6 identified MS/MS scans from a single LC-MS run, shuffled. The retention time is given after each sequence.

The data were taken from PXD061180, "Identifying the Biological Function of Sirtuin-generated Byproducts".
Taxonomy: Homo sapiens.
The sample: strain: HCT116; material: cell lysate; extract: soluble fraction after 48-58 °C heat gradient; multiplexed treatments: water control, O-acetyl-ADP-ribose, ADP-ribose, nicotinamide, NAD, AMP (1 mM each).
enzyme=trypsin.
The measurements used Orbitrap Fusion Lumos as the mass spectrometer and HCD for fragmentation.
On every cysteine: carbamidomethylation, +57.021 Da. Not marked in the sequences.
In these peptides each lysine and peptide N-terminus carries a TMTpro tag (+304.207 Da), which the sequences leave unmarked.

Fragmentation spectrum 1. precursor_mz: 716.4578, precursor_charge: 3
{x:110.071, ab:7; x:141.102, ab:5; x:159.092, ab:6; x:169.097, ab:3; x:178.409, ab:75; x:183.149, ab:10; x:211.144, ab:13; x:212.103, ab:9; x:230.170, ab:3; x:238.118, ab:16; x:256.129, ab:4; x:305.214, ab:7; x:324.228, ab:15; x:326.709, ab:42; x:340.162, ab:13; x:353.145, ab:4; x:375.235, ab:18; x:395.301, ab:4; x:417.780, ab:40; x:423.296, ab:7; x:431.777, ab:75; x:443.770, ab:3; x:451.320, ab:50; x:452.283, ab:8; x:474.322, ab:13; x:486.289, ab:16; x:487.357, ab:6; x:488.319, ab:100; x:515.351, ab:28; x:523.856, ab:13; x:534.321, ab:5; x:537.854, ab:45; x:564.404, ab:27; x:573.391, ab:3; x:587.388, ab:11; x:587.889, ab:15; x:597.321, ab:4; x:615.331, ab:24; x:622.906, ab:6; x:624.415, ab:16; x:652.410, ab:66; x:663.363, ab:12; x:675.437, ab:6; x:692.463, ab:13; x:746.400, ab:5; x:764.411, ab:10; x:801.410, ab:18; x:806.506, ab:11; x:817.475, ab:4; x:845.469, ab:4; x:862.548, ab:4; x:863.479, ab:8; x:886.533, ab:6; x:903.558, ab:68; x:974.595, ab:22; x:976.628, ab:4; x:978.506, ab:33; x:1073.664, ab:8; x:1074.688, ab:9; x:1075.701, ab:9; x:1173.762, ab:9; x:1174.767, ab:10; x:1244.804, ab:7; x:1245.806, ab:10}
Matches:
#1 PLHPLLVVAPNQLK	99%
Fragment ions:
  110.071 H immonium
  141.102 int AP-CO
  169.097 int AP
  183.149 int PL-CO
  211.144 int PL
  212.103 int PN
  305.214 tag ion
  324.228 int PLL
  326.709 b3++
  340.162 int PNQ
  375.235 b4++
  423.296 int PLLV
  431.777 b5++
  443.770 y5-NH3++
  451.320 y1
  452.283 y5++
  487.357 a2
  488.319 b6++
  515.351 b2
  537.854 b7++
  564.404 y2
  587.388 b8++
  587.889 b8++ isotope
  622.906 b9++
  624.415 a3
  652.410 b3
  675.437 y3-NH3
  692.463 y3
  806.506 y4
  862.548 b5
  886.533 y5-NH3
  903.558 y5
  974.595 y6
  1073.664 y7
  1173.762 b8
  1174.767 b8 isotope
  1244.804 b9
  1245.806 b9 isotope
Eluted at 74.3 min

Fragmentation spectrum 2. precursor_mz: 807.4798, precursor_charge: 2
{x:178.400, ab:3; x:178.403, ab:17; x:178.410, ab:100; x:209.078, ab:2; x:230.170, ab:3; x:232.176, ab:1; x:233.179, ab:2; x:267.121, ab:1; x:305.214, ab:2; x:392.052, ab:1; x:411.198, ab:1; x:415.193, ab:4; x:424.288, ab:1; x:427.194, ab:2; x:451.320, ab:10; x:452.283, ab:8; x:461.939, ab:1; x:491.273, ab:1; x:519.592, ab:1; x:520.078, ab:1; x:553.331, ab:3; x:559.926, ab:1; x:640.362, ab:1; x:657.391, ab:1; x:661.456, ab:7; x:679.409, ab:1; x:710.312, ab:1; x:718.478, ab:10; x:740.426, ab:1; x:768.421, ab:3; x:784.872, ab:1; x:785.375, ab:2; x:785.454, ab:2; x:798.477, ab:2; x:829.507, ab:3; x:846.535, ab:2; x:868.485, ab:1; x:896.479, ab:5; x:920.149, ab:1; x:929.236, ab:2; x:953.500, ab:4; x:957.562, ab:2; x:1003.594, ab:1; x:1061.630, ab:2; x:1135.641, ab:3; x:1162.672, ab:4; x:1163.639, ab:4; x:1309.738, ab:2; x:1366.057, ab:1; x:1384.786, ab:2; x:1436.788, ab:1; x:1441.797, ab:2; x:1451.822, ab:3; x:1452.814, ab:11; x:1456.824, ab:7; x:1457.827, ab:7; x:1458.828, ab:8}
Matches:
#1 FTSQQGPIK	99%
Fragment ions:
  305.214 tag ion
  411.198 int QQGP
  424.288 a1
  451.320 y1
  452.283 b1
  553.331 b2
  640.362 b3
  661.456 y3
  718.478 y4
  740.426 a4
  768.421 b4
  798.477 parent-H2O++
  829.507 y5-NH3
  846.535 y5
  868.485 a5
  896.479 b5
  953.500 b6
  957.562 y6-NH3
  1061.630 y7
  1135.641 a8
  1162.672 y8
  1163.639 b8
Eluted at 27.9 min

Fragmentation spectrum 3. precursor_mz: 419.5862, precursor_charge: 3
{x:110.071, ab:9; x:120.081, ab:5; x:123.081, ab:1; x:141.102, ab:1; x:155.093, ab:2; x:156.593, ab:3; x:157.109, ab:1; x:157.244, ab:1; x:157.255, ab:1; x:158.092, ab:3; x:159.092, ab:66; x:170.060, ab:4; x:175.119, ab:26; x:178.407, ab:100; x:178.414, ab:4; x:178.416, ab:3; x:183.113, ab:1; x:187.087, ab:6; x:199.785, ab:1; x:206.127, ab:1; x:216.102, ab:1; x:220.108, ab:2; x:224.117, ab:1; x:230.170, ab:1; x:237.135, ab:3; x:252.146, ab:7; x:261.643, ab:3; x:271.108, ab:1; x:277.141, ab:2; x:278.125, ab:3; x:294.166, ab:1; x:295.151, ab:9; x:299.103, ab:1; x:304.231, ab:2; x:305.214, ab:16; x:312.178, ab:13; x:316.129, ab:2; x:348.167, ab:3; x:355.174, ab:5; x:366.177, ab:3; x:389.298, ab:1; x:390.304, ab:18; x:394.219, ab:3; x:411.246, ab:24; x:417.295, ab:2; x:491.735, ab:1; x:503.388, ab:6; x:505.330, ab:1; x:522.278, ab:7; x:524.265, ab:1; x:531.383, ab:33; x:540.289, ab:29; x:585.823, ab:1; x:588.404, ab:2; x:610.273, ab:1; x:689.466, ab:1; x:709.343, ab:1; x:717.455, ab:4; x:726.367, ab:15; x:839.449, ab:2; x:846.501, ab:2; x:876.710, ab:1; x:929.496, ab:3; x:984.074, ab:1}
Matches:
#1 LLWEVHR	99%
Fragment ions:
  110.071 H immonium
  156.593 y2++
  157.109 y1-H2O
  158.092 y1-NH3
  159.092 W immonium
  175.119 y1
  206.127 y3++
  237.135 int VH
  261.643 y4-H2O++
  294.166 y2-H2O
  295.151 y2-NH3
  305.214 tag ion
  312.178 y2
  316.129 int WE
  348.167 int EVH-H2O
  355.174 y5-NH3++
  366.177 int EVH
  390.304 a1
  394.219 y3-NH3
  411.246 y3
  503.388 a2
  522.278 y4-H2O
  531.383 b2
  540.289 y4
  689.466 a3
  709.343 y5-NH3
  717.455 b3
  726.367 y5
  839.449 y6
  846.501 b4
Eluted at 38.9 min

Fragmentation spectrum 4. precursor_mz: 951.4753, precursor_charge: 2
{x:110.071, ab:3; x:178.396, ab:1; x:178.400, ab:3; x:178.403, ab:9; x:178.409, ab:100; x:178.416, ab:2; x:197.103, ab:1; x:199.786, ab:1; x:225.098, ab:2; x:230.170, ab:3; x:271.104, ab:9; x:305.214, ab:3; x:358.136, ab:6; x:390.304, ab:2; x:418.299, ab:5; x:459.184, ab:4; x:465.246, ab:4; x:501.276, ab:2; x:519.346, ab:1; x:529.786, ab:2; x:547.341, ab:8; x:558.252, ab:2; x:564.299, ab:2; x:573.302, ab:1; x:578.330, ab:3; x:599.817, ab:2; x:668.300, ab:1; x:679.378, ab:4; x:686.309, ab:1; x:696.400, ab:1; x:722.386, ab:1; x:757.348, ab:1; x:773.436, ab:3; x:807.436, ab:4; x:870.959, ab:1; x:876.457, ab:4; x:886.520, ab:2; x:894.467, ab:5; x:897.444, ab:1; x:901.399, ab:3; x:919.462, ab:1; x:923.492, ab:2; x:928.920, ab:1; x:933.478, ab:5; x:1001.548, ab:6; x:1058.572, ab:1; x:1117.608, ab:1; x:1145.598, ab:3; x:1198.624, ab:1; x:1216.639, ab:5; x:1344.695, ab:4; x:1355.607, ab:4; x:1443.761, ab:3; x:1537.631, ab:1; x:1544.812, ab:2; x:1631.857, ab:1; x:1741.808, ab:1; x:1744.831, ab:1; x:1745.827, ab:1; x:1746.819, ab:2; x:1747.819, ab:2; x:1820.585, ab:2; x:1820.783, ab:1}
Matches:
#1 IEPELDGSAQVTSHD	99%
Fragment ions:
  110.071 H immonium
  271.104 y2
  305.214 tag ion
  358.136 y3
  390.304 a1
  418.299 b1
  459.184 y4
  519.346 a2
  547.341 b2
  558.252 y5
  668.300 y6-H2O
  686.309 y6
  757.348 y7
  773.436 b4
  886.520 b5
  901.399 y9
  1001.548 b6
  1058.572 b7
  1117.608 a8
  1145.598 b8
  1198.624 b9-H2O
  1216.639 b9
  1344.695 b10
  1355.607 y13
  1443.761 b11
  1544.812 b12
  1631.857 b13
Eluted at 30.9 min

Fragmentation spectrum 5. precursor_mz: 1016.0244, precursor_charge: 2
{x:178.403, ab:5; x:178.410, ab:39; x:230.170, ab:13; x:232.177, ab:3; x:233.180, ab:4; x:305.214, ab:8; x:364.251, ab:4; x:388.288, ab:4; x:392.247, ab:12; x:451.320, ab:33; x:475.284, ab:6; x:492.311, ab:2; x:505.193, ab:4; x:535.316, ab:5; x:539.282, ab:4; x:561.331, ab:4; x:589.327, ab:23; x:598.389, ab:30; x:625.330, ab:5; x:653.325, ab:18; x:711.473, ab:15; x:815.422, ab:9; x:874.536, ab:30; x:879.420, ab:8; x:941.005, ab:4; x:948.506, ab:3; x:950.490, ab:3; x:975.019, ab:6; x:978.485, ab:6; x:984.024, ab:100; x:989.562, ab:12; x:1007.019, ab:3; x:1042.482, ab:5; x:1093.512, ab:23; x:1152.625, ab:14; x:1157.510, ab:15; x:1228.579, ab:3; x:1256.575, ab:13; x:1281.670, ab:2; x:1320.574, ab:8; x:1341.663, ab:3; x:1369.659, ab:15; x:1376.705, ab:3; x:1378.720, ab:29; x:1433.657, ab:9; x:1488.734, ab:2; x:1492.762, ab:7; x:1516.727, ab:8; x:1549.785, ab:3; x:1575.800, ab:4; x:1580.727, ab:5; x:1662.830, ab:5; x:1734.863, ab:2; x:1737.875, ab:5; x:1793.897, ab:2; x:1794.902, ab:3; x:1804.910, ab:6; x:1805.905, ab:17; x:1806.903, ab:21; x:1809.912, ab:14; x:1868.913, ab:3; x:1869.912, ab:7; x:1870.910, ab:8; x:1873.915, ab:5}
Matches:
#1 SM(+15.99)NPEYDYLFK	99%
Fragment ions:
  305.214 tag ion
  364.251 a1
  392.247 b1
  451.320 y1
  475.284 b2-CH4SO
  505.193 int PEYD
  539.282 b2
  589.327 b3-CH4SO
  598.389 y2
  625.330 a3
  653.325 b3
  711.473 y3
  815.422 b5-CH4SO
  874.536 y4
  879.420 b5
  978.485 b6-CH4SO
  984.024 parent-CH4SO++
  989.562 y5
  1007.019 parent-H2O++
  1042.482 b6
  1093.512 b7-CH4SO
  1152.625 y6
  1157.510 b7
  1256.575 b8-CH4SO
  1281.670 y7
  1320.574 b8
  1369.659 b9-CH4SO
  1378.720 y8
  1433.657 b9
  1492.762 y9
  1516.727 b10-CH4SO
  1575.800 y10-CH4SO
  1580.727 b10
Eluted at 54.8 min

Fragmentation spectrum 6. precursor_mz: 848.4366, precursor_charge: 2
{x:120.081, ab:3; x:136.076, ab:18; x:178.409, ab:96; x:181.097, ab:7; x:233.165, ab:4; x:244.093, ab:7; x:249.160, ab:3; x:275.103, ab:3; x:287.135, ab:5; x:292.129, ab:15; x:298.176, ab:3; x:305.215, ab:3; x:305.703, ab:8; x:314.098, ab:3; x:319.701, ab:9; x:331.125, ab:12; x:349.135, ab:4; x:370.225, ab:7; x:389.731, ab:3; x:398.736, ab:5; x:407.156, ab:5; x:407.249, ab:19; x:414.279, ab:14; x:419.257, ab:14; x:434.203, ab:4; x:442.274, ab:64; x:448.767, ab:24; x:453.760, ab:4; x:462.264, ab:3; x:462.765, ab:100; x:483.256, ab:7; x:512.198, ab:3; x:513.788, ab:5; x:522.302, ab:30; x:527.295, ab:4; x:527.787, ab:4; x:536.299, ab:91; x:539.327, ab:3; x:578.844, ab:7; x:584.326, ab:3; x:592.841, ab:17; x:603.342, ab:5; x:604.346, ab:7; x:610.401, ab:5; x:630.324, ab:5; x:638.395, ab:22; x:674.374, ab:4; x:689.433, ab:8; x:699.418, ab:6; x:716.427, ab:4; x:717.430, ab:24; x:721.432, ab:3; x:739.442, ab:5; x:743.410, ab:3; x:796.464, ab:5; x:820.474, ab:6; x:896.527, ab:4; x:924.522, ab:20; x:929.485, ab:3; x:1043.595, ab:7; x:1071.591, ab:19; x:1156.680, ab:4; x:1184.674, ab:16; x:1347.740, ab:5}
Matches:
#1 HPVTGQFLYQDS	99%
Fragment ions:
  120.081 F immonium
  136.076 Y immonium
  244.093 int QD
  287.135 int TGQ
  292.129 int YQ
  298.176 int PVT
  305.215 tag ion
  331.125 y3-H2O
  349.135 y3
  407.156 int YQD
  414.279 a1
  434.203 int TGQF
  442.274 b1
  453.760 b6-H2O++
  462.765 b6++
  483.256 int PVTGQ
  512.198 y4
  527.295 b7-H2O++
  527.787 b7-NH3++
  536.299 b7++
  539.327 b2
  584.326 b8-NH3++
  592.841 b8++
  610.401 a3
  630.324 int PVTGQF
  638.395 b3
  674.374 b9++
  721.432 b4-H2O
  739.442 b4
  796.464 b5
  896.527 a6
  924.522 b6
  1043.595 a7
  1071.591 b7
  1156.680 a8
  1184.674 b8
  1347.740 b9
Eluted at 29.1 min